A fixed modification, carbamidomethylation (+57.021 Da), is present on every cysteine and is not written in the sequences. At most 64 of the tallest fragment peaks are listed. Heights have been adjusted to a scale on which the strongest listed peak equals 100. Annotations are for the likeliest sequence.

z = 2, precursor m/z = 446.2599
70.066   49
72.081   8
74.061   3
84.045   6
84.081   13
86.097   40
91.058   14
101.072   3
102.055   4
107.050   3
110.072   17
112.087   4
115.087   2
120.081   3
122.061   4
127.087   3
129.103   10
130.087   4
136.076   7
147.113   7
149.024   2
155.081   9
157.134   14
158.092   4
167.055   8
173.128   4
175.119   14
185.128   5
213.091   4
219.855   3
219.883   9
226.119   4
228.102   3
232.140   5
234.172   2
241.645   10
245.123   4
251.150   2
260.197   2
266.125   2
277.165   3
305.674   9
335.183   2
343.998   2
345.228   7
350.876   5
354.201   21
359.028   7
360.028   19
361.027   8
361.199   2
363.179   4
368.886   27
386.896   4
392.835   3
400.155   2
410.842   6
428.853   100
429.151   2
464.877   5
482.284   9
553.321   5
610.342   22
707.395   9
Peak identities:
mz,ion
175.12,y1 +R
232.14,y2 +G
345.23,y3 +L
482.28,y4 +H
241.65,y4++
553.32,y5 +A
277.17,y5++
610.34,y6 +G
305.67,y6++
707.40,y7 +P
354.20,y7++
185.13,b2 +LA
158.09,y1-NH3
157.13,a2
127.09,PG-CO internal
155.08,PG internal
226.12,APG internal
251.15,HL internal
266.13,GAH internal
363.18,PGAH internal
70.07,immonium P
86.10,immonium L/I
110.07,immonium H
112.09,immonium R-NH3
Top hit: LAPGAHLGR
Assignment confidence: firm, 99%
Also possible: -
Mods: none; Molecular formula: C39H66N14O10; Monoisotopic mass: 890.5086 Da; Error: -3.8 ppm; Backbone bonds with an ion: 7 of 8; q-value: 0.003; Cleavage: one end was not made by the enzyme; Order taken from the database: L1-A2

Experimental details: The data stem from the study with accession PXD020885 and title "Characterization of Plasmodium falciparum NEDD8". The sample was sourced from Saccharomyces cerevisiae. Experimental condition: strain: BY4741; material: anti-HA immunoprecipitate of cell lysate; genotype: rub1 deletion expressing HA-tagged P. falciparum NEDD8; treatment: anti-HA immunoprecipitation; medium: YPD; extract: in-gel tryptic digest. For digestion, trypsin was used. For these measurements the instrument was Q Exactive HF and fragmentation was done by HCD.